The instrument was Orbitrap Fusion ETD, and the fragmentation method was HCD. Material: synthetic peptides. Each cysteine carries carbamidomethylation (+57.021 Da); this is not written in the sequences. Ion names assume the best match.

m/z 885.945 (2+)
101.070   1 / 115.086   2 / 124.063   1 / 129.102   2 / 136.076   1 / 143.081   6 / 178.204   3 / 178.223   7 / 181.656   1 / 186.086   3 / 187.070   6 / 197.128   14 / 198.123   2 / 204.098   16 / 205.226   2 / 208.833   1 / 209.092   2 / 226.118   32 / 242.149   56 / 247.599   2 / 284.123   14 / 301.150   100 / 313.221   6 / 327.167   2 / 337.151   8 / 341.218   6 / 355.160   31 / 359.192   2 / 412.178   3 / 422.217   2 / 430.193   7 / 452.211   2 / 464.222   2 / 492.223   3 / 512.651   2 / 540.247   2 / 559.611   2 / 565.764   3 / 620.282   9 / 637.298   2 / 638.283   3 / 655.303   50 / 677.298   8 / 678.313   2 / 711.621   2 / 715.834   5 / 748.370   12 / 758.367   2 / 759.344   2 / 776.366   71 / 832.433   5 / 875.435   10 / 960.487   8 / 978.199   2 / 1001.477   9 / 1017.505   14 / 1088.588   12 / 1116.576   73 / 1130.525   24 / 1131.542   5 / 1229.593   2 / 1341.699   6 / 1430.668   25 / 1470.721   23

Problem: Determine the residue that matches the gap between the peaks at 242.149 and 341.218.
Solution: The gap equals 99.069 and corresponds to valine (V), which has a residue mass of 99.068.

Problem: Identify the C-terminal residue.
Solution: Residue: glycine (G).

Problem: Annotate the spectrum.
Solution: 101.070 (imm Q), 115.086 (a_2), 143.081 (b_2), 186.086 (y_2-H2O), 187.070 (y_2-NH3), 197.128 (int. VP), 198.123 (int. PQ-CO), 204.098 (y_2), 226.118 (int. PQ), 242.149 (b_3), 284.123 (y_3-NH3), 301.150 (y_3), 313.221 (a_4), 337.151 (int. PQE-H2O), 341.218 (b_4), 355.160 (int. PQE), 412.178 (y_4-H2O), 422.217 (int. HQGV), 430.193 (y_4), 452.211 (int. PQEP), 492.223 (int. PQEH), 620.282 (int. PQEHQ), 637.298 (y_6-H2O), 655.303 (y_6), 677.298 (int. PQEHQG), 678.313 (int. PQEHQG 13C), 715.834 (y_13^2), 832.433 (b_8), 960.487 (b_9), 1017.505 (b_10), 1088.588 (a_11), 1116.576 (b_11), 1341.699 (b_13), 1430.668 (y_13), 1470.721 (b_14)

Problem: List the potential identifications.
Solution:
1) AAVVPQEHQGVPQEPQG (0.99)